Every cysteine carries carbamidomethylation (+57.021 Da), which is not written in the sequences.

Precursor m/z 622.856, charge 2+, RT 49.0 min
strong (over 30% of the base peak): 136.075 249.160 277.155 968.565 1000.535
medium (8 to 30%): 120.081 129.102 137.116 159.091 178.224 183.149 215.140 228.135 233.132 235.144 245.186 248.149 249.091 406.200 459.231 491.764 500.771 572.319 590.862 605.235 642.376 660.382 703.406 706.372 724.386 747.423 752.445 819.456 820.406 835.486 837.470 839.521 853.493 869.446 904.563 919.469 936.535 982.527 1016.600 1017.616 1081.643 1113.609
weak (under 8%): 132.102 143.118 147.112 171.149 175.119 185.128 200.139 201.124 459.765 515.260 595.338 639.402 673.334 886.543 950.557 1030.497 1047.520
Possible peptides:
* YLEK(+8.01)PITM(+15.99)LL (prob. 99%)
Formula: C52[13C]6H97N9[15N]2O16S
Explained intensity: 59%
Backbone bonds with an ion: 8 of 9
Species: Homo sapiens
Fragment matches:
* 132.102 = y1
* 245.186 = y2
* 703.406 = y6
* 839.521 = y7
* 968.565 = y8
* 1081.643 = y9
* 277.155 = b2
* 406.200 = b3
* 752.445 = b6
* 853.493 = b7
* 1000.535 = b8
* 500.771 = b8(2+)
* 1113.609 = b9
* 904.563 = y8-CH4SO
* 950.557 = y8-H2O
* 835.486 = b7-H2O
* 936.535 = b8-CH4SO
* 982.527 = b8-H2O
* 491.764 = b8-H2O(2+)
* 249.160 = a2
* 590.862 = precursor-CH4SO(2+)
* 215.140 = int. IT
* 249.091 = int. TM(+15.99)
* 459.231 = int. PITM(+15.99)
* 136.075 = Y immonium

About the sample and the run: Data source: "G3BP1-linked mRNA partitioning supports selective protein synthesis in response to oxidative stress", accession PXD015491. The sample was sourced from Homo sapiens. Recorded for this sample: strain: PC-3; material: cells; extract: streptavidin pull-down of APEX-biotinylated proteins; silac mix: light empty-vector APEX control and heavy APEX-G3BP1. The sample was digested using trypsin. These are HCD spectra acquired on Orbitrap Fusion Lumos.